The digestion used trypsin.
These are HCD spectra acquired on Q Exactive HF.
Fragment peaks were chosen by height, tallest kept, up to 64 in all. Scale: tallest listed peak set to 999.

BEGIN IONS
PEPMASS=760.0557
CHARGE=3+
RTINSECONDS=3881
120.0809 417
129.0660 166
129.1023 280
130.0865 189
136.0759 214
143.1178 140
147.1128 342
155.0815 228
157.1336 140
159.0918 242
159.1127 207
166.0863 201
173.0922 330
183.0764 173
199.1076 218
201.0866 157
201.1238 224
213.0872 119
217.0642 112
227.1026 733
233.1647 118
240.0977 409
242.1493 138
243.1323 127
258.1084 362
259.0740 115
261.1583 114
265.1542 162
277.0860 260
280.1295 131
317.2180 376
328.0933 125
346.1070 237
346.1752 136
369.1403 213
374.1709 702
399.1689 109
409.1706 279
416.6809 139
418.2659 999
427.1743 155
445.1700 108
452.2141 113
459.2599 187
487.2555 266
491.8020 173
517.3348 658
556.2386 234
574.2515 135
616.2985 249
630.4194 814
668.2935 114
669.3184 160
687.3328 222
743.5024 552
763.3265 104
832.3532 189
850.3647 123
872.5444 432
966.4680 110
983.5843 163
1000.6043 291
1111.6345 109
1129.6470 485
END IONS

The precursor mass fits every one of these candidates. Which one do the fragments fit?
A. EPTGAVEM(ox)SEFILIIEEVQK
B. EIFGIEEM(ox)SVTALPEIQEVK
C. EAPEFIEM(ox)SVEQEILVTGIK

Select C (EAPEFIEM(ox)SVEQEILVTGIK). Matched fragment ions of the b and y series: 2 for A, 2 for B and 13 for C.

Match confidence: 99%
Interpreted peaks: 418.2659 y4 | 630.4194 y6 | 227.1026 internal-PE | 374.1709 internal-PEF | 517.3348 y5 | 743.5024 y7 | 1129.6470 y10 | 872.5444 y8 | 120.0809 imm(F) | 240.0977 internal-EQ-H2O | 317.2180 y3 | 258.1084 internal-EQ | 147.1128 y1 | 173.0922 a2 | 1000.6043 y9 | 129.1023 y1-H2O | 409.1706 b4-H2O | 487.2555 internal-PEFI | 277.0860 internal-EM(ox) | 616.2985 internal-PEFIE | 556.2386 b5-H2O | 201.1238 y4-NH3++ | 687.3328 b6 | 199.1076 internal-PE-CO | 159.1127 y3++ | 130.0865 y1-NH3 | 183.0764 b2-H2O | 491.8020 y9-H2O++ | 983.5843 y9-NH3 | 669.3184 b6-H2O | 201.0866 b2 | 574.2515 b5 | 280.1295 b3-H2O | 243.1323 internal-IE | 233.1647 internal-FI-CO | 259.0740 internal-EM(ox)-H2O | 261.1583 internal-FI | 1111.6345 y10-H2O